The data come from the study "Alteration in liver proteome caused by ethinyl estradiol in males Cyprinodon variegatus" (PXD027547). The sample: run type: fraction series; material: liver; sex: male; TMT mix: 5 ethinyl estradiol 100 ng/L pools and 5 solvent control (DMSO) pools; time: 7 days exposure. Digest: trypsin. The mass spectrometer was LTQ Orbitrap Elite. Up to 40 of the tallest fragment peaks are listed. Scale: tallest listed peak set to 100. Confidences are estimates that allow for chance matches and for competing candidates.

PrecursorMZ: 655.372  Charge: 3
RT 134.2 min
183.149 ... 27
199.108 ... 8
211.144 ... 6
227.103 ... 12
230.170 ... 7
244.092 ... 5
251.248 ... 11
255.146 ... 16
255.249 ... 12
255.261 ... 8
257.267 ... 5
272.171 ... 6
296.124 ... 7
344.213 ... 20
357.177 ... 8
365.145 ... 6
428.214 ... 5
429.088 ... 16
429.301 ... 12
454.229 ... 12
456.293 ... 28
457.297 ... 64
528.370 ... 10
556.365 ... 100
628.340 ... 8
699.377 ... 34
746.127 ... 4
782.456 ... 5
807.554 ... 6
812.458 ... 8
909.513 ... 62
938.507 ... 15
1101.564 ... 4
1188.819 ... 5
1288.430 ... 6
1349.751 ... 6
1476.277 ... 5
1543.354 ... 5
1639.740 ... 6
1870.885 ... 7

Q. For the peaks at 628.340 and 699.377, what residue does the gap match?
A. A difference of 71.037 is observed; it matches alanine (A), residue mass 71.037.

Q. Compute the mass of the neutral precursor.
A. Taking the proton mass 1.00728 off the m/z and then multiplying by 3 gives 1963.094 Da.

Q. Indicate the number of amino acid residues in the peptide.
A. 17 residues.

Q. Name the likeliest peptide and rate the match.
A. [TMT6plex]-NLVPESSVPIAGDLAPR
Assignment confidence: 99%

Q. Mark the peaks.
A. 183.149 is internal PI-CO, 199.108 is internal PE-CO, 211.144 is internal PI, 227.103 is internal PE, 230.170 is whole tag, 244.092 is internal AGD, 255.146 is y2-NH3, 272.171 is y2, 344.213 is b1, 357.177 is internal IAGD, 429.301 is a2, 454.229 is internal PIAGD, 456.293 is y4, 457.297 is b2, 528.370 is a3, 556.365 is b3, 628.340 is y6, 699.377 is y7, 782.456 is b5, 812.458 is y8, 909.513 is y9, 938.507 is b7-H2O

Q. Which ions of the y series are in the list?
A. y2, y4, y6, y7, y8 and y9.

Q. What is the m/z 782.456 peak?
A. m/z 782.456 is identified as b5, representing the first 5 residues (NLVPE), charge 1+.

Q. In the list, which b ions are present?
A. b1, b2, b3 and b5.